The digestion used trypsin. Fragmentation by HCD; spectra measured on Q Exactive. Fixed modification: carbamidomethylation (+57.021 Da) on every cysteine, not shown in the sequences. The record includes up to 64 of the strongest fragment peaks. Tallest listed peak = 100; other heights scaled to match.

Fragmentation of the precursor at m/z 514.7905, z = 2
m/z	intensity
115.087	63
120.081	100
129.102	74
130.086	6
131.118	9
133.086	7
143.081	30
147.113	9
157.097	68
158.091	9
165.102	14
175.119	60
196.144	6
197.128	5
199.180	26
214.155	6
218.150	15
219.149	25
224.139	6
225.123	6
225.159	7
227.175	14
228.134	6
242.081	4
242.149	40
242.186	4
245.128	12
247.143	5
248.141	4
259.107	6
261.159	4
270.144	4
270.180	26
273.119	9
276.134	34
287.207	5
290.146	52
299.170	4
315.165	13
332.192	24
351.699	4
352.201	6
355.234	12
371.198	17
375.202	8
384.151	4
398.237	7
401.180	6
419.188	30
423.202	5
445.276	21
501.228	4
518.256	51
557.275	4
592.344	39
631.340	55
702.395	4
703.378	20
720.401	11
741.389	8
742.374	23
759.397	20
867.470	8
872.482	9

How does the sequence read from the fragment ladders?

Taking the precursor at m/z 514.7905 with its charge of 2+, we get a neutral mass of 1027.566 Da.

With water plus a proton (19.018) as the starting point, the y ladder from the C-terminus reads:
y1 175.119: +156.101 = R
y2 290.146: +115.027 = D
y3 419.188: +129.042 = E
y4 518.256: +99.068 = V
y5 631.340: +113.084 = L/I
y6 759.397: +128.057 = Q
y7 872.482: +113.085 = L/I
Subtracting the last y ion from MH+: 156.09 = possibly R, or G + V

The b series is read from the N-terminus and starts from a proton (1.007):
b 157.097: +156.090 = possibly R, or G + V
b 270.180: +113.083 = L/I
b 398.237: +128.057 = Q

From these steps alone: <156.090>LQLVEDR. I and L are not distinguished.

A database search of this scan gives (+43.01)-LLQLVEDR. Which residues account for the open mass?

- (+43.01)-L: calculated 156.090, observed 156.090
Peptide mass: 1027.566 Da (calculated).

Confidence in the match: 0.90
Fragment assignments:
| m/z | ion |
|---|---|
| 129.10 | a(1) |
| 157.10 | b(1) |
| 158.09 | y(1)-17 |
| 175.12 | y(1) |
| 214.16 | internal-LQ-28 |
| 242.15 | internal-LQ |
| 242.19 | a(2) |
| 270.18 | b(2) |
| 273.12 | y(2)-17 |
| 290.15 | y(2) |
| 355.23 | internal-LQL |
| 371.20 | y(6)-18^2+ |
| 398.24 | b(3) |
| 401.18 | y(3)-18 |
| 419.19 | y(3) |
| 501.23 | y(4)-17 |
| 518.26 | y(4) |
| 631.34 | y(5) |
| 741.39 | y(6)-18 |
| 742.37 | y(6)-17 |
| 759.40 | y(6) |
| 872.48 | y(7) |